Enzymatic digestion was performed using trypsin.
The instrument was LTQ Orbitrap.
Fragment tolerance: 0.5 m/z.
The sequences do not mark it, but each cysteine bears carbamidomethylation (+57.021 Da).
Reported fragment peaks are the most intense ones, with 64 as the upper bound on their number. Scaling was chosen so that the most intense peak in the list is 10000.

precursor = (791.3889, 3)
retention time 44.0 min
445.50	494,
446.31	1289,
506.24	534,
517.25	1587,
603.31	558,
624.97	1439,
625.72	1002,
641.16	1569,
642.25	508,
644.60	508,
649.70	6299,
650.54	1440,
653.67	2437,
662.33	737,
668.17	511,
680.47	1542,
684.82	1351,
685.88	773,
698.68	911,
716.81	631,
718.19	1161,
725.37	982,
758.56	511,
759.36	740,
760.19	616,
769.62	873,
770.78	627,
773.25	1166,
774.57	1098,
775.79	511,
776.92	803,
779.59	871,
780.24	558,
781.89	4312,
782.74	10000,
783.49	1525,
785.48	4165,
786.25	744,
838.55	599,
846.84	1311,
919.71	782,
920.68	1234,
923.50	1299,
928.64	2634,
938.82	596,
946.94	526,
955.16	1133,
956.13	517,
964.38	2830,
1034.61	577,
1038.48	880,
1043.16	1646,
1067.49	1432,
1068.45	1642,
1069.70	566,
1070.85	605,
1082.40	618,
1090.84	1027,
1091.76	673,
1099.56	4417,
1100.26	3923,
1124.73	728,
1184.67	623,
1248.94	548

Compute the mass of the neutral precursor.
Subtract 1.00728 from the m/z and multiply the result by 3: 2371.145 Da.

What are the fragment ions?
| m/z | ion |
|---|---|
| 446.31 | y4 |
| 517.25 | y5 |
| 680.47 | y6 |
| 923.50 | y8 |
| 1038.48 | y9 |
| 624.97 | y11++ |
| 653.67 | y12++ |
| 718.19 | y13++ |
| 1067.49 | b8 |
| 1124.73 | b9 |
| 725.37 | b12++ |
| 782.74 | b13++ |
| 928.64 | b15++ |
| 964.38 | b16++ |
| 1043.16 | b18++ |
| 1099.56 | b19++ |
| 955.16 | b16-H2O++ |
| 785.48 | prec-H2O+++ |

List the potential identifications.
YRVENLYEGPLDDQYASAIR - 0.99

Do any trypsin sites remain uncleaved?
Yes, 1; the enzyme did not cut after R2.

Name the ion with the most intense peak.
For m/z 782.74, the assignment is b13++: the first 13 residues (YRVENLYEGPLDD), charge 2+.